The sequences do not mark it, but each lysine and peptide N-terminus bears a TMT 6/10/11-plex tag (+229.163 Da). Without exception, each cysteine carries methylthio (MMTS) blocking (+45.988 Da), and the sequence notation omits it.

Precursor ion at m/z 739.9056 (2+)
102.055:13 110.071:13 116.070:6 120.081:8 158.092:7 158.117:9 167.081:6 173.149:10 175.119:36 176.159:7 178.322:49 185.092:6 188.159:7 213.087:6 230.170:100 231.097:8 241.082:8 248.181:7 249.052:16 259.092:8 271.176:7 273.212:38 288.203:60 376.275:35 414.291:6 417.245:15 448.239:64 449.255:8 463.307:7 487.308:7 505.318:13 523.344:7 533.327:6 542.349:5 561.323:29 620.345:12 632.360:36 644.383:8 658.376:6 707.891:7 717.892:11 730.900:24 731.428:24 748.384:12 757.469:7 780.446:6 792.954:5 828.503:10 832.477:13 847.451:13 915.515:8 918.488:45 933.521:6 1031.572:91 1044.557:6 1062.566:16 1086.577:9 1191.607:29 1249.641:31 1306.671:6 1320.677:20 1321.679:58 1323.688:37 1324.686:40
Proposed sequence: W[Dioxidation]IAVTTEEIR - fairly high
Modified residues: dioxidation on W1
Chemical formula: C63[13C]4H108N15[15N]O21
Calculated monoisotopic mass: 1477.7979 Da
Share of listed intensity explained: 56%
Cleavages seen: 9 of 9
Protein: Titin (Ttn, A2ASS6)
Protein positions: 32660-32669
Taxon: Mus musculus
Labelled peaks:
102.055 13 imm(E)
110.071 13 none
116.070 6 none
120.081 8 none
158.092 7 y1-NH3
158.117 9 none
167.081 6 none
173.149 10 none
175.119 36 y1
176.159 7 none
178.322 49 none
185.092 6 none
188.159 7 none
213.087 6 int TE-H2O
230.170 100 tag ion
231.097 8 int TE
241.082 8 int EE-H2O
248.181 7 none
249.052 16 none
259.092 8 int EE
271.176 7 y2-NH3
273.212 38 none
288.203 60 y2
376.275 35 none
414.291 6 none
417.245 15 y3
448.239 64 b1
449.255 8 none
463.307 7 none
487.308 7 none
505.318 13 none
523.344 7 none
533.327 6 a2
542.349 5 none
561.323 29 b2
620.345 12 none
632.360 36 b3
644.383 8 none
658.376 6 none
707.891 7 none
717.892 11 none
730.900 24 prec-H2O++
731.428 24 b4
748.384 12 y6
757.469 7 none
780.446 6 none
792.954 5 none
828.503 10 none
832.477 13 b5
847.451 13 y7
915.515 8 b6-H2O
918.488 45 y8
933.521 6 b6
1031.572 91 y9
1044.557 6 b7-H2O
1062.566 16 b7
1086.577 9 none
1191.607 29 b8
1249.641 31 none
1306.671 6 none
1320.677 20 none
1321.679 58 none
1323.688 37 none
1324.686 40 none

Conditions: The sample material stems from Mus musculus. Sample conditions: strain: C57BL/6J; material: quadriceps muscle; extract: TiO2 phosphopeptide enrichment (acetyl-lysine flow-through); sex: female; mixed groups: young, aged, aged + Corylin, pooled reference. The protease here was trypsin. The instrument in this experiment was Orbitrap Fusion Lumos.